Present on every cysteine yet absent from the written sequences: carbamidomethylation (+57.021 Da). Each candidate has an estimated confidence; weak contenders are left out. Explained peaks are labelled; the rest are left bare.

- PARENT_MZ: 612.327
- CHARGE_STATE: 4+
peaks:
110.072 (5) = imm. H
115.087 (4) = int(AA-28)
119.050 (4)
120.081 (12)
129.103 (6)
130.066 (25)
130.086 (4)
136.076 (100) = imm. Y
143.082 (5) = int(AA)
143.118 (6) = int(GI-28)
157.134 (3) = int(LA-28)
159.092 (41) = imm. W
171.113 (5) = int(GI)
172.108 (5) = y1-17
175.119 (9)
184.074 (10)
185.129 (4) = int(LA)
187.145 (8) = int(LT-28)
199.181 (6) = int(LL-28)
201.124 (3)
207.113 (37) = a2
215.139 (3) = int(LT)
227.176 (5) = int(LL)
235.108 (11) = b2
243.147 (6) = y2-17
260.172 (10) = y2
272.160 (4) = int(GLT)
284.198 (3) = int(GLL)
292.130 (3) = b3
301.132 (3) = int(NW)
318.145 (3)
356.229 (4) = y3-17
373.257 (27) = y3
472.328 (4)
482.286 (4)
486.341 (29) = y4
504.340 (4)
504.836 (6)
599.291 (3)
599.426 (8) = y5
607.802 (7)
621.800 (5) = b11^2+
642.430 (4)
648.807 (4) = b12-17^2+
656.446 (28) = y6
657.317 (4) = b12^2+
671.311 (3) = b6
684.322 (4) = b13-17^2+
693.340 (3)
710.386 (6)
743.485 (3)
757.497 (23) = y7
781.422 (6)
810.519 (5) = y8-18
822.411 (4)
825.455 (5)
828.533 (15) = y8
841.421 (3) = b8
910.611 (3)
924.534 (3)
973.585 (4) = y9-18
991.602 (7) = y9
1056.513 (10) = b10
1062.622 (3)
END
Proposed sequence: AYGIEHGLTNWAAAYATGLLLAR(me) - likely, 80%

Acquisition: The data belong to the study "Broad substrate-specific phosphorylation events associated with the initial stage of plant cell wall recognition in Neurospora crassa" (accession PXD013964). The sample under study is from Neurospora crassa. Recorded for this sample: strain: FGSC 2489; genotype: wild type; medium: Vogel's salts, pre-grown on 2% sucrose; treatment: D-galacturonic acid + L-rhamnose; dose: 1 mM each; time: 2 minute. Enzymatic digestion was performed using trypsin. Spectrometer: Q Exactive.